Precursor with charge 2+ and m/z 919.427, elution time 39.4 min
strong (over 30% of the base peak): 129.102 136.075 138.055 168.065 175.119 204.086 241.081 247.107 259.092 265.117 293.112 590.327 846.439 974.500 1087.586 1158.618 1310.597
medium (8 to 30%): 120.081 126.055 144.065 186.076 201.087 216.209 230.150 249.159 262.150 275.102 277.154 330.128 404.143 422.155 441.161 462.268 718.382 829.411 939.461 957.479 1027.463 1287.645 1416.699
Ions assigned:
y1 +R: 175.119
y2 +S: 262.150
y4 +SI: 462.268
y6 +GA: 590.327
y7 +Q: 718.382
y8 +Q: 846.439
y9 +Q: 974.500
y10 +L: 1087.586
y11 +A: 1158.618
y12 +E: 1287.645
y13 +E: 1416.699
b2 +EY: 293.112
b3 +E: 422.155
y8-NH3: 829.411
y9-NH3: 957.479
b2-H2O: 275.102
b3-H2O: 404.143
a2: 265.117
int EA: 201.087
int EE-H2O: 241.081
int EE: 259.092
int EEA: 330.128
Y immonium: 136.075
Sequences that fit:
- EYEEEALQQQGASISR, probability 0.99
PTMs: none
Monoisotopic mass: 1836.8490 Da
Backbone bonds with an ion: 12 of 15
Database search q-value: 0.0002

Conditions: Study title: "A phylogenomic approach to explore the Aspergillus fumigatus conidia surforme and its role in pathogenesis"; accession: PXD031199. Sample conditions: material: conidial surface peptides (trypsin shaving); medium: potato dextrose agar. Enzymatic digestion was performed using trypsin. Tandem mass spectra were obtained on Q Exactive HF.